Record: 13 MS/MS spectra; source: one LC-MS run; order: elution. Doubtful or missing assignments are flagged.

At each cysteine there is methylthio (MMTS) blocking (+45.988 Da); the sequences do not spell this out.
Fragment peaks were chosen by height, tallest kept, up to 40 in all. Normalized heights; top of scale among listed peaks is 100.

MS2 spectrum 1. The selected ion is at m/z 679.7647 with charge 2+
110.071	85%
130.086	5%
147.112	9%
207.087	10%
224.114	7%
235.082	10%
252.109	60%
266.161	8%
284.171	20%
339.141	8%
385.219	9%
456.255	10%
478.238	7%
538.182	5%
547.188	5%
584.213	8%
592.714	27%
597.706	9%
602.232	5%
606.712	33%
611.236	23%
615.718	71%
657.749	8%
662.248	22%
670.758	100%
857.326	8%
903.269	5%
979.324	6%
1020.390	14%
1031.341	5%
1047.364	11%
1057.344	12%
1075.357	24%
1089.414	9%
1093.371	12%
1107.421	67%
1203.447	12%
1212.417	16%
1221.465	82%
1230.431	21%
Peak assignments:
y1 +K: 147.11
y2 +H: 284.17
y3 +T: 385.22
y4 +A: 456.26
y7 +TCE(na): 857.33
y8 +Y: 1020.39
y9 +S: 1107.42
y10 +N: 1221.47
y10++: 611.24
b2 +HN: 252.11
b3 +S: 339.14
b7: 903.27
b9 +AT: 1075.36
b9++: 538.18
b10 +H: 1212.42
b10++: 606.71
y1-NH3: 130.09
y2-H2O: 266.16
y9-H2O: 1089.41
y10-H2O: 1203.45
y10-H2O++: 602.23
b2-NH3: 235.08
b9-H2O: 1057.34
b10-H2O++: 597.71
a2: 224.11
a9: 1047.36
parent-H2O++: 670.76
immonium H: 110.07
Peptide matches:
* HNSYTCEATHK, carrying a sodium ion in place of a proton (+21.982 Da) at an undetermined site (90%)
Measured neutral mass: 1357.515 Da

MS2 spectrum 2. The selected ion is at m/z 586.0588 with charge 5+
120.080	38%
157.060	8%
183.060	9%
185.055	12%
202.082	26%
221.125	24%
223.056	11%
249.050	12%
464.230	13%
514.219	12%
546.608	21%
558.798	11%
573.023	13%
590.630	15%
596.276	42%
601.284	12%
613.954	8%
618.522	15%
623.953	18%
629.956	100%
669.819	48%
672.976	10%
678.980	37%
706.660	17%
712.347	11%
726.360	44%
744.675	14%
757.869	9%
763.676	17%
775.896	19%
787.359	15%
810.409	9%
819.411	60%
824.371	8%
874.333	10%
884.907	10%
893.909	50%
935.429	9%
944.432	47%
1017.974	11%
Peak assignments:
y10++: 601.28
y11++ +H: 669.82
y12++ +L: 726.36
y13++ +V: 775.90
y14++ +S: 819.41
y14+++: 546.61
y15++ +C: 893.91
y15+++: 596.28
y16++ +T: 944.43
y16+++: 629.96
y17++ +F: 1017.97
y17+++: 678.98
b2 +SN: 202.08
y14-H2O++: 810.41
y15-H2O++: 884.91
y16-H2O++: 935.43
b2-NH3: 185.06
b8-H2O: 874.33
immonium F: 120.08
Peptide matches:
* SNW(diox)EAGNTFTCSVLHEGLHNHHTEK (35%)
* other (65%)
Measured neutral mass: 2925.258 Da

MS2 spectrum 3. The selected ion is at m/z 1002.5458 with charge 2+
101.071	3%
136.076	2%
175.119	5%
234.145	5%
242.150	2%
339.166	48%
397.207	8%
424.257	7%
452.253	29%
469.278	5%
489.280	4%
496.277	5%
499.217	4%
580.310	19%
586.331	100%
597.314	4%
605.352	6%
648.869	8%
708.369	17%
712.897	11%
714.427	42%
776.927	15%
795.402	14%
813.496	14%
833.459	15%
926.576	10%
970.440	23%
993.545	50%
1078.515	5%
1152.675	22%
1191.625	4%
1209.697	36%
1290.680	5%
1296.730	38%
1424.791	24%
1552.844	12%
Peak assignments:
y13: 1296.73
y13++: 648.87
y14 +Q: 1424.79
y14++: 712.90
y15 +Q: 1552.84
y15++: 776.93
b3 +Q(-nh3)VQ: 339.17
b4 +L: 452.25
b5 +Q: 580.31
b6 +Q: 708.37
a4: 424.26
parent-H2O++: 993.55
QL internal: 242.15
VQLQ internal: 469.28
immonium Q: 101.07
Peptide matches:
* Q(-nh3)VQLQQPGAELVRPGSSVK (20%)
* QVQ(-nh3)LQQPGAELVRPGSSVK (20%)
* other (60%)
The peaks do not settle the modification site.
Measured neutral mass: 2003.077 Da

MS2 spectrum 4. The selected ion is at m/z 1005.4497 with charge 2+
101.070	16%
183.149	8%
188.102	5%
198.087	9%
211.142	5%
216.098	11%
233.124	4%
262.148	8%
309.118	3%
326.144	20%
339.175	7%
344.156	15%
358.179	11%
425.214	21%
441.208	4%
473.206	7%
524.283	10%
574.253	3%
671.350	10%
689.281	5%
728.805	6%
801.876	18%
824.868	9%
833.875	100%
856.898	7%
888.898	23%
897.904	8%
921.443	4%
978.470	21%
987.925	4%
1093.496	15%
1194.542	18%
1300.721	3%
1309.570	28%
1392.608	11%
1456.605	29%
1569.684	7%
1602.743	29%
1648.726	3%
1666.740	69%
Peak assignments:
y4: 524.28
y5 +F: 671.35
y7 +SY: 921.44
y8 +G: 978.47
y9 +D: 1093.50
y10 +T: 1194.54
y11 +D: 1309.57
y12 +M(ox): 1456.61
y12++: 728.81
y13 +I: 1569.68
y14 +P: 1666.74
y14++: 833.88
y15++ +Q: 897.90
b2 +NT: 216.10
b3 +Q: 344.16
b4 +P: 441.21
y12-CH4SO: 1392.61
y14-CH4SO: 1602.74
y14-H2O: 1648.73
y14-CH4SO++: 801.88
y14-H2O++: 824.87
y15-H2O++: 888.90
b2-H2O: 198.09
b3-H2O: 326.14
a2: 188.10
immonium Q: 101.07
Peptide matches:
* NTQPIM(ox)DTDGSYFVYS(fo)K (90%)
Backbone bonds with an ion: 11 of 16 | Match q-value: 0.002 | Measured neutral mass: 2008.885 Da | Stretches of unproven order: N1-T2, S11-Y12, V14-K17

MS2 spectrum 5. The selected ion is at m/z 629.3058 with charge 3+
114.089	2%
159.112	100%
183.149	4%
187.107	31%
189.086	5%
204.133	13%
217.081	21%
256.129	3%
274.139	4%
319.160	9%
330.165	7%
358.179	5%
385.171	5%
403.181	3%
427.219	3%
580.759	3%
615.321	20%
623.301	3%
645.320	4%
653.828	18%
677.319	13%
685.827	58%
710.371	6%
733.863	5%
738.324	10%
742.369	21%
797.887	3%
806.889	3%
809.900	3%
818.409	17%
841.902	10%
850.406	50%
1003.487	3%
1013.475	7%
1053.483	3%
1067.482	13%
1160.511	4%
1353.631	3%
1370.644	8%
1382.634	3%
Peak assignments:
y2 +GK: 204.13
y8: 1013.48
y9 +M(ox): 1160.51
y9++: 580.76
y11 +PI: 1370.64
y11++: 685.83
y12++ +L: 742.37
y13++ +E: 806.89
y14++ +S: 850.41
b2 +SV: 187.11
b3 +S: 274.14
b4 +E: 403.18
y11-NH3: 1353.63
y11-CH4SO++: 653.83
y11-NH3++: 677.32
y12-CH4SO++: 710.37
y12-NH3++: 733.86
y13-H2O++: 797.89
y14-CH4SO++: 818.41
b3-H2O: 256.13
b4-H2O: 385.17
a2: 159.11
parent-H2O+++: 623.30
SE-CO internal: 189.09
SE internal: 217.08
SEL internal: 330.17
PIM(ox) internal: 358.18
SELP internal: 427.22
PIM(ox)HQD internal: 738.32
Peptide matches:
* SVSELPIM(ox)HQDW(ox)LNGK (25%)
* SVSELPIM(ox)H(ox)QDWLNGK (15%)
* other (60%)
The peaks do not settle the modification site.
Measured neutral mass: 1884.896 Da

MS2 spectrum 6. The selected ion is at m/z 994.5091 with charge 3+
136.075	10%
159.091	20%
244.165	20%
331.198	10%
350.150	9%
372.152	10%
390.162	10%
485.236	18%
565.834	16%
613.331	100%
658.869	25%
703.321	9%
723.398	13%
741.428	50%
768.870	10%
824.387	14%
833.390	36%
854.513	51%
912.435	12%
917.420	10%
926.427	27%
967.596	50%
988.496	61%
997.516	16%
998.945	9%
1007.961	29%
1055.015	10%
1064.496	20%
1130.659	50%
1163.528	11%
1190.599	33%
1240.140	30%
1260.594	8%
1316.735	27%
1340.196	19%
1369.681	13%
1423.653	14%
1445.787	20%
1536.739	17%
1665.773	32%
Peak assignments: no assignments
Peptide matches: no peptide assigned
Measured neutral mass: 2980.505 Da

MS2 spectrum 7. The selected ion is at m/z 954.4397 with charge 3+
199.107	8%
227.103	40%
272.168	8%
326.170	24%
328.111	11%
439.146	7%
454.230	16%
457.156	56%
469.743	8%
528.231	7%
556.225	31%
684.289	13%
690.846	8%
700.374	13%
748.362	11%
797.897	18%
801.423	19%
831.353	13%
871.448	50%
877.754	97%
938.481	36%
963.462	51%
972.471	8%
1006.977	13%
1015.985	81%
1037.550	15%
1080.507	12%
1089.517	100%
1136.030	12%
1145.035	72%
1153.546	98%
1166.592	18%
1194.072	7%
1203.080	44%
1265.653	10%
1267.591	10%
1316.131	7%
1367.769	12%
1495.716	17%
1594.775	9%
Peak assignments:
y6: 700.37
y7 +T: 801.42
y8 +H: 938.48
y8++: 469.74
y9 +V: 1037.55
y10 +E: 1166.59
y11 +V: 1265.65
y12++ +D: 690.85
y13 +D: 1495.72
y13++: 748.36
y14 +V: 1594.78
y14++: 797.90
y16++ +W(ox)F: 972.47
y17++ +S: 1015.99
y18++ +F: 1089.52
y19++ +Q: 1153.55
y20++ +V: 1203.08
y21++ +E: 1267.59
y22++ +P: 1316.13
y22+++: 877.75
b3 +DDP: 328.11
b4 +E: 457.16
b5 +V: 556.23
b6 +Q: 684.29
b7 +F: 831.35
y16-H2O++: 963.46
y17-H2O++: 1006.98
y18-H2O++: 1080.51
y19-NH3++: 1145.04
y20-H2O++: 1194.07
b4-H2O: 439.15
a5: 528.23
PE-CO internal: 199.11
PE internal: 227.10
PEV internal: 326.17
PEVQ internal: 454.23
Peptide matches:
* DDPEVQFSW(ox)FVDDVEVHTAQTQPR (75%)
* other (25%)
Measured neutral mass: 2860.297 Da

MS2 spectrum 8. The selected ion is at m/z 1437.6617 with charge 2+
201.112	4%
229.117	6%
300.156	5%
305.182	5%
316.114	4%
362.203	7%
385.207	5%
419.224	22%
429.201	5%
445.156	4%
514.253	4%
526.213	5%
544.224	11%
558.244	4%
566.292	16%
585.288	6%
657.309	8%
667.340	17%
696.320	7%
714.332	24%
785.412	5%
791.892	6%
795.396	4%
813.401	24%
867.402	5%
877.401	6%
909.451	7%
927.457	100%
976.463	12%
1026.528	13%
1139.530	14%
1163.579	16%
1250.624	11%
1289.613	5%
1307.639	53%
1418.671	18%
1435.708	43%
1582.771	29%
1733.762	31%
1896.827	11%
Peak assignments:
y3 +GTK: 305.18
y4 +G: 362.20
y5 +G: 419.22
y6 +F: 566.29
y7 +T: 667.34
b2 +VE: 229.12
b3 +A: 300.16
b4 +E: 429.20
b5 +D: 544.22
b6 +L: 657.31
b7 +G: 714.33
b8 +V: 813.40
b9 +Y: 976.46
y16-H2O: 1733.76
b5-H2O: 526.21
b7-H2O: 696.32
b8-H2O: 795.40
AED internal: 316.11
DLGV internal: 385.21
EAED internal: 445.16
Peptide matches:
* VEAEDLGVYFCSQ(deam)VTHVPWTFGGGTK (50%)
* VEAEDLGVYFCSQVTHVPWTFGGGTK with an M+1 precursor (40%)
The 1 Da shift has two readings: isotope or deamidation.
Measured neutral mass: 2873.309 Da

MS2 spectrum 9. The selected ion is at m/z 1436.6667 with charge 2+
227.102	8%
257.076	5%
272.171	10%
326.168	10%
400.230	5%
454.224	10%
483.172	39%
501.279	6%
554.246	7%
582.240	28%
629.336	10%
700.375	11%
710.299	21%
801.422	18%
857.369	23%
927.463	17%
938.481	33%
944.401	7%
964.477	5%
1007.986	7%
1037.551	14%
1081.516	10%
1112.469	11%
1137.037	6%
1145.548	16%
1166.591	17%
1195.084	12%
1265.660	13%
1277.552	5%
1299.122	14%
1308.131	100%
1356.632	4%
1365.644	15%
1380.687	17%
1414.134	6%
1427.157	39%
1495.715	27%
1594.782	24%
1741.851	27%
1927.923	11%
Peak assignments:
y2 +PR: 272.17
y3 +Q: 400.23
y13: 1495.72
b5: 501.28
b6 +Q: 629.34
parent-H2O++: 1427.16
Peptide matches:
* MAIKGQLATCPDTGQHQGQIPCTQPR with an M+1 precursor (60%)
* other (40%)
Measured neutral mass: 2871.319 Da (M+1 peak)

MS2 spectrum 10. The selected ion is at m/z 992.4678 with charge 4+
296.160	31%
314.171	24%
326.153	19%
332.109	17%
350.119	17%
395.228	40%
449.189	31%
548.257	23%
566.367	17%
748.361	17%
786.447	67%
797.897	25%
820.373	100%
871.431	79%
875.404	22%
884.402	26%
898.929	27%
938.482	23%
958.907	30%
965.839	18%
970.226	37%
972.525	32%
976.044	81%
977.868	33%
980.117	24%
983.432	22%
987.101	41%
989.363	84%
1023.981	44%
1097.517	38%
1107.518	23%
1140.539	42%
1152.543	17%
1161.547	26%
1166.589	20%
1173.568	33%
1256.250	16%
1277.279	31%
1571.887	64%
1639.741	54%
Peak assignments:
y8: 938.48
y10 +EV: 1166.59
y13++ +DDV: 748.36
y14++ +V: 797.90
y15++ +F: 871.43
y17++ +SW(diox): 1023.98
y18++ +F: 1097.52
y19++ +Q: 1161.55
y28+++: 1107.52
y29+++ +V: 1140.54
y30+++ +V: 1173.57
y32+++ +CV: 1256.25
b3 +VTC: 350.12
b4 +V: 449.19
b5 +V: 548.26
y19-H2O++: 1152.54
b3-H2O: 332.11
VVD internal: 314.17
Peptide matches:
* VTCVVVDISKDDPEVQFSW(diox)FVDDVEVHTAQTQPR (40%)
* other (60%)
Measured neutral mass: 3965.842 Da

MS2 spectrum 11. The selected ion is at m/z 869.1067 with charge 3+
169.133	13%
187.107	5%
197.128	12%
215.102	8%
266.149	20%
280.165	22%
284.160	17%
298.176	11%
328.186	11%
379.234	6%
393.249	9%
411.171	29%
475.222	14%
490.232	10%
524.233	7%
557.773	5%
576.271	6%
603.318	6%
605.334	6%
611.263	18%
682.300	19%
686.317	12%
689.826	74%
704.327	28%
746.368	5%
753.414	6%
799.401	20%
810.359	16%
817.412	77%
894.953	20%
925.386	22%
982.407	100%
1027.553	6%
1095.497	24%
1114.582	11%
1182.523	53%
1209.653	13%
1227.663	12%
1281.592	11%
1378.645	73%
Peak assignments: no assignments
Peptide matches: unidentified
Measured neutral mass: 2604.298 Da

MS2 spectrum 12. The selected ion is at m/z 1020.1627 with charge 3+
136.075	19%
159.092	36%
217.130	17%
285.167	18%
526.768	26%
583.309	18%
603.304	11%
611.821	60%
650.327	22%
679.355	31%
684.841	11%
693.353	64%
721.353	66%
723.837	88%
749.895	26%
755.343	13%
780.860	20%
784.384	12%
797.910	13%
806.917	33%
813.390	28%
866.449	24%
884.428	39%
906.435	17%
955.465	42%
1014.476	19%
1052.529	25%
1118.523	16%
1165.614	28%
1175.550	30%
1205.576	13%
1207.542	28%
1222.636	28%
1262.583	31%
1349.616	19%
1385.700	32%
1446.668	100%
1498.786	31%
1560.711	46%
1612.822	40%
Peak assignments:
b2 +QR: 285.17
b8: 866.45
b9 +W: 1052.53
b9++: 526.77
b10 +I: 1165.61
b10++: 583.31
b11 +G: 1222.64
b11++: 611.82
b11-NH3++: 603.30
parent-NH3+++: 1014.48
immonium Y: 136.08
immonium W: 159.09
Peptide matches:
* QRPGQGLEWIGMTHPNSGSTN(-nh3)YNQKFK (10%)
* QRPGQGLEWIGMTHPNSGSTNYN(-nh3)QKFK (10%)
* QRPGQGLEWIGMTHPN(-nh3)SGSTNYNQKFK (10%)
* QRPGQGLEWIGMTHPNSGSTNYNQ(-nh3)KFK (5%)
* other (65%)
The peaks do not settle the modification site.
Measured neutral mass: 3057.466 Da

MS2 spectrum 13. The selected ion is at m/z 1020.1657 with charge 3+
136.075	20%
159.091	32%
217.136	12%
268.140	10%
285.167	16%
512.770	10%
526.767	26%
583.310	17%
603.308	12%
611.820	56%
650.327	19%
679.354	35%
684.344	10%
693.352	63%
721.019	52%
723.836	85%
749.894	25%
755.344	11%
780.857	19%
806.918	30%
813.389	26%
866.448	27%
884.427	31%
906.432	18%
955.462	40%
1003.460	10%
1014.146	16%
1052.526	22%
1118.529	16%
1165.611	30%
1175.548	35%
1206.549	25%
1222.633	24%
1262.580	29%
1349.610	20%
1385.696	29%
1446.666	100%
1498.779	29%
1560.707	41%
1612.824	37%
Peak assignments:
b2 +QR: 285.17
b8: 866.45
b9 +W: 1052.53
b9++: 526.77
b10 +I: 1165.61
b10++: 583.31
b11 +G: 1222.63
b11++: 611.82
b2-NH3: 268.14
b11-NH3++: 603.31
immonium Y: 136.08
immonium W: 159.09
Peptide matches:
* QRPGQGLEWIGRIAPGSGSTYYNEM(ox)FK (20%)
* QRPGQGLEWIGRIAP(ox)GSGSTYYNEMFK (10%)
* other (70%)
The peaks do not settle the modification site.
Measured neutral mass: 3057.475 Da

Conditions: The enzyme used for digestion was trypsin. The mass spectrometer used for acquisition was LTQ Orbitrap Elite.